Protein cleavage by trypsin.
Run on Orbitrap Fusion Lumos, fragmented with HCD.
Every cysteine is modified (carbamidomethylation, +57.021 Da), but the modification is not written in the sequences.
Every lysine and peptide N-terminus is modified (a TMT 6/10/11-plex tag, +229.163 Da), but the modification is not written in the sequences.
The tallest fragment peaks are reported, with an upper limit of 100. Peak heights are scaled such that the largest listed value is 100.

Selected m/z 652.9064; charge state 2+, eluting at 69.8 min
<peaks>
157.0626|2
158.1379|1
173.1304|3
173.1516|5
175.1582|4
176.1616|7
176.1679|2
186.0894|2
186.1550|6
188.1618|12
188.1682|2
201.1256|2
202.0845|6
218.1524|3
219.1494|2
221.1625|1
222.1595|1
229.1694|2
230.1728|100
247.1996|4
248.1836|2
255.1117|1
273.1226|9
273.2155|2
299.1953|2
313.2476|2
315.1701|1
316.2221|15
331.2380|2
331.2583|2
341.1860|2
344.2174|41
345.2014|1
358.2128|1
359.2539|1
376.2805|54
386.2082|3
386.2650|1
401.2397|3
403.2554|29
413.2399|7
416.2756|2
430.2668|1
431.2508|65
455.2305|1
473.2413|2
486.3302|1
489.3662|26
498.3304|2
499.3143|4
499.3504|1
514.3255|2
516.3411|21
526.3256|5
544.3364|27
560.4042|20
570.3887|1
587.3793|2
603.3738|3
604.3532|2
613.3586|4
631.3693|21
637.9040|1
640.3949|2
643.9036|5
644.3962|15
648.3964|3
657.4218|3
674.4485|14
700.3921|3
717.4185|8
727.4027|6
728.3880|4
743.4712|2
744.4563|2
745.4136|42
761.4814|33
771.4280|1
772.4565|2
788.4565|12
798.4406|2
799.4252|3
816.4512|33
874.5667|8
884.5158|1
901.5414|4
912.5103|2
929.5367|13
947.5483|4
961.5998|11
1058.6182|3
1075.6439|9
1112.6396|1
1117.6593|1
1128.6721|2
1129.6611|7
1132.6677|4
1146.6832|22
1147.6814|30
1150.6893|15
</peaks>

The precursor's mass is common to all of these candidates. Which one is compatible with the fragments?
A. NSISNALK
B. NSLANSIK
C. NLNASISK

Pick A, NSISNALK.

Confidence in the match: very strong
Fragment assignments: cleaved tag (230.1728); b2 (431.2508); y1 (376.2805); b5 (745.4136); b1 (344.2174); y5 (761.4814); b6 (816.4512); a2 (403.2554); b3 (544.3364); y2 (489.3662); a3 (516.3411); b4 (631.3693); y3 (560.4042); precursor-NH3 2+ (644.3962); a1 (316.2221); y4 (674.4485); b7 (929.5367); a6 (788.4565); y7 (961.5998); SNA internal (273.1226); a5 (717.4185); y6 (874.5667); b2-H2O (413.2399); SN internal (202.0845); b5-H2O (727.4027); b3-H2O (526.3256); precursor-H2O 2+ (643.9036); a7 (901.5414); b4-H2O (613.3586); b5-NH3 (728.3880); a4 (603.3738); y4-NH3 (657.4218); SI-CO internal (173.1304); b6-NH3 (799.4252); ISNA internal (386.2082); y5-H2O (743.4712); b7-NH3 (912.5103); SI internal (201.1256); NA internal (186.0894); y5-NH3 (744.4563); b6-H2O (798.4406); SNA-H2O internal (255.1117); y1-NH3 (359.2539); ISN internal (315.1701)